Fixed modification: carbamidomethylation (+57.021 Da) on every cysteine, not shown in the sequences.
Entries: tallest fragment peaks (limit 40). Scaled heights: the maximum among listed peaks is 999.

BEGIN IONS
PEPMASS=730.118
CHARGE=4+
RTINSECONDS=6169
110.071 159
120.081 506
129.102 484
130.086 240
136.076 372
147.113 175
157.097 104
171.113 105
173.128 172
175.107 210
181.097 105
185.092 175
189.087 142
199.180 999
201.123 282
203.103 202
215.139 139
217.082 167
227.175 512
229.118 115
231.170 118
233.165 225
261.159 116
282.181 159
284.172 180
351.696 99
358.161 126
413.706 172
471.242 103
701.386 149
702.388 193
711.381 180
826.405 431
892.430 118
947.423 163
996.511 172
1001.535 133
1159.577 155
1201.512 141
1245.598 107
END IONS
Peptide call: ILTTSEDSNAQEIKDIYGLN(deam)GQIEHK (confidence 0.90)
PTMs: deamidation on N20; Formula: C125H201N33O47; Calculated mass: 2916.4353 Da; Bond coverage: 7 of 25; Protein: Lipid droplet-associated hydrolase (LDAH, Q9H6V9); Protein positions: 94-119; Protein's organism: Homo sapiens; Precursor neutral mass: 2916.443 Da; Residues whose order the peaks leave open: T3-I16, G18-L19, G21-E24
Peak identities:
mz,ion
147.113,y1
284.172,y2
711.381,y6
826.405,y7
413.706,y7²⁺
996.511,y9
1159.577,y10
227.175,b2
129.102,y1-H2O
130.086,y1-NH3
199.180,a2
171.113,GL internal
175.107,TT-CO internal
185.092,TT-H2O internal
189.087,TS internal
201.123,DI-CO internal
203.103,TT internal
215.139,LT internal
217.082,SE internal
229.118,DI internal
110.071,imm(H)
136.076,imm(Y)

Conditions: organism=Homo sapiens. Sample conditions: strain: primary erythroid progenitor (CFU-E) cells; material: whole cell lysate; clinical group: healthy donor; treatment: unstimulated, growth factor deprived; method: label-free LC-MS/MS, Q Exactive. Proteins were digested with trypsin. Fragment ions were generated by HCD.